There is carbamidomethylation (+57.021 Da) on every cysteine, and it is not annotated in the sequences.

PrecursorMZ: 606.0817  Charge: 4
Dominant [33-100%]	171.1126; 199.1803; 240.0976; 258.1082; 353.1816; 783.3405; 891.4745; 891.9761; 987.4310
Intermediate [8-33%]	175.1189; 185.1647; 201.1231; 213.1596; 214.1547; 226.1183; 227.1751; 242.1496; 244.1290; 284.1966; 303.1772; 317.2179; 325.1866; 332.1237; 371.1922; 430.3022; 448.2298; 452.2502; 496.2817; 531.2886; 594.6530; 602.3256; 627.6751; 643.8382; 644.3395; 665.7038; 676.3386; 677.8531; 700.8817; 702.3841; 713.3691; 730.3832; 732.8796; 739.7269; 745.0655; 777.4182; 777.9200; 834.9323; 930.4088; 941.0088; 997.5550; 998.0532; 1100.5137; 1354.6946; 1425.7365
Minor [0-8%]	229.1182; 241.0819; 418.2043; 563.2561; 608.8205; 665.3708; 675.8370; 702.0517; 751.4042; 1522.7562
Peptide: AVEQLVLDKASFEFREELGIK (very strong, 99%)
Chemical formula: C110H177N27O34
Monoisotopic mass: 2420.2951 Da
Intensity explained: 39%
Bonds covered: 11 of 20
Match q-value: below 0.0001
From protein: Argininosuccinate synthase (argG, B6EMN8)
Protein positions: 292-312
Residues whose order the peaks leave open: A1-V2, E3-Q4, S11-E13, F14-E17, G19-K21
Marked peaks: 171.1126 is b2+; 284.1966 is LGI internal; 317.2179 is y3+; 353.1816 is EQL-H2O internal; 371.1922 is EQL internal; 430.3022 is y4+; 496.2817 is y8++; 594.6530 is y15+++; 627.6751 is y16+++; 665.3708 is y17+++; 665.7038 is y17+++ isotope; 677.8531 is y11++; 713.3691 is y12++; 777.4182 is y13++; 777.9200 is y13++ isotope; 834.9323 is y14++; 891.4745 is y15++; 891.9761 is y15++ isotope; 941.0088 is y16++; 997.5550 is y17++; 998.0532 is y17++ isotope; 1354.6946 is y11+; 1425.7365 is y12+

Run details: Sample source (organism): Aliivibrio salmonicida LFI1238. Sample conditions: strain: LFI1238; medium: minimal medium with 1% beta-chitin as sole carbon source; time: mid-exponential phase. The sample was digested using trypsin. For these measurements the instrument was Q Exactive and fragmentation was done by HCD.